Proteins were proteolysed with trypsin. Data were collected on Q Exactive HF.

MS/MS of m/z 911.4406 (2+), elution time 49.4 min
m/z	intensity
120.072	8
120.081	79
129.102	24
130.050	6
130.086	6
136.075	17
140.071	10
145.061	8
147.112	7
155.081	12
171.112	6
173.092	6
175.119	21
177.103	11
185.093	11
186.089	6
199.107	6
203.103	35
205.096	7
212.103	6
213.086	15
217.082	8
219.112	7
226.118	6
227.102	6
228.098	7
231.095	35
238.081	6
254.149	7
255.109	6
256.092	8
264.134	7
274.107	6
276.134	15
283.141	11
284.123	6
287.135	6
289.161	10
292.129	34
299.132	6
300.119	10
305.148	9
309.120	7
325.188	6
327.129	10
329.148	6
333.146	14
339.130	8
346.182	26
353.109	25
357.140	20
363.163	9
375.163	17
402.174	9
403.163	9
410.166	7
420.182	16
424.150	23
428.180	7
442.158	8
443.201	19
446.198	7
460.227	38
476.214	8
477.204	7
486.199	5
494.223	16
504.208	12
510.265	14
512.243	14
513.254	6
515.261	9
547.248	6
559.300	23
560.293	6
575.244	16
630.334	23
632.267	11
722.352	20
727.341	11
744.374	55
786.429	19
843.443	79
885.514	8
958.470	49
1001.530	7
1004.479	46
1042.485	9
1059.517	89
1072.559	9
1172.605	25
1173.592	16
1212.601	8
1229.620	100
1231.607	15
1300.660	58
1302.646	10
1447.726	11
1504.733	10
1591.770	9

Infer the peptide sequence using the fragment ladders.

The precursor at m/z 911.4406, charge 2+, has a neutral mass of 1820.867 Da.

y ladder from the C-terminus, baseline water + proton = 19.018:
y1 175.119: +156.101 = R
y? 289.161: +114.042 = maybe N, or G + G
y? 346.182: +57.021 = G
y? 460.227: +114.045 = N
y? 559.300: +99.073 = V
y? 630.334: +71.034 = A
y? 744.374: +114.040 = N
y? 843.443: +99.069 = V
y? 958.470: +115.027 = maybe D
y? 1059.517: +101.047 = T
y? 1172.605: +113.088 = L/I
y? 1229.620: +57.015 = G
y? 1300.660: +71.040 = A
y? 1447.726: +147.066 = F
y? 1504.733: +57.007 = G
y? 1591.770: +87.037 = S
The whole peptide (MH+) lies 230.10 above the last y ion, matching tentatively E + T, or M + V, order unknown

Putting the steps together: [230.10 Da]SGFAGLT[115.027 Da]VNAVNG[114.042 Da]R. This is not a full sequence. Any L could be I.

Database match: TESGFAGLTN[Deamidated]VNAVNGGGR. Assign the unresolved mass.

230.10 Da is TE, whose residues add up to 230.090.
115.027 Da is N[Deamidated], whose residues add up to 115.027.
114.042 Da is GG, whose residues add up to 114.043.
The whole peptide comes to 1820.865 Da, against 1820.867 measured.

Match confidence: 99%
Fragment annotation:
120.081	F immonium
145.061	int SG
171.112	int GL
175.119	y1
177.103	int GF-28
186.089	int NA
203.103	a2
205.096	int GF
213.086	b2-18
217.082	int ES
219.112	int FA
231.095	b2
276.134	int GFA
289.161	y3
292.129	int SGF
300.119	b3-18
329.148	int N[Deamidated]VN
346.182	y4
357.140	b4-18
363.163	int SGFA
443.201	y5-17
460.227	y5
504.208	b5-18
559.300	y6
575.244	b6-18
630.334	y7
632.267	b7-18
727.341	y8-17
744.374	y8
843.443	y9
958.470	y10
1042.485	y11-17
1059.517	y11
1172.605	y12
1212.601	y13-17
1229.620	y13
1300.660	y14
1447.726	y15
1504.733	y16
1591.770	y17